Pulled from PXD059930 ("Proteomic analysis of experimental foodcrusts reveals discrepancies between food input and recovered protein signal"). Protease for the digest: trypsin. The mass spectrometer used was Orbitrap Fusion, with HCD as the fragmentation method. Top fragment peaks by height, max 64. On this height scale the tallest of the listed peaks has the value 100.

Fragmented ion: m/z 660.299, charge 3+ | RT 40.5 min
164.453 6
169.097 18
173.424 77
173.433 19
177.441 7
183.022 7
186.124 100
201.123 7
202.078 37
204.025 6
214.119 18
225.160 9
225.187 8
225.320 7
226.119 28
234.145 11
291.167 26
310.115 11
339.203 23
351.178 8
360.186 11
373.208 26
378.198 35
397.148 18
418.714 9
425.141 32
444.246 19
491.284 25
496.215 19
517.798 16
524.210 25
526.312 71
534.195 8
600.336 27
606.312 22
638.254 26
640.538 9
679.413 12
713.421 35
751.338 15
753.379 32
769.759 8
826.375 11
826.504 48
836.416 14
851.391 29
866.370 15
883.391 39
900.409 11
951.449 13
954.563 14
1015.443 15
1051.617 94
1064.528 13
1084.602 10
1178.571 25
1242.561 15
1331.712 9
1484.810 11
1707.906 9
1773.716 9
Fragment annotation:
234.145 → y2
291.167 → y3
378.198 → y4
491.284 → y5
606.312 → y6
753.379 → y7
900.409 → y8
1015.443 → y9
1242.561 → y11
883.391 → y16^2
214.119 → b2
638.254 → b6
360.186 → y4-H2O
836.416 → y8-CH4SO
951.449 → y9-CH4SO
1064.528 → y10-CH4SO
1178.571 → y11-CH4SO
851.391 → y16-CH4SO^2
186.124 → a2
310.115 → GDH internal
351.178 → HVN internal
425.141 → DGDH internal
Candidate peptides:
- NVDGDHVNLDM(ox)FDISGSK (confidence 0.99)
PTMs: oxidation on M11; Formula: C82H127N23O32S; Theoretical neutral mass: 1977.8738 Da; Matched intensity: 40%; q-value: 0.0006; Source protein: Calcium-transporting ATPase (atp2a1l, A0A1S3NFL1); Location: 371-388; Neutral mass: 1977.875 Da; Residues whose order the peaks leave open: N1-V2, D3-H6, N8-L9, S17-K18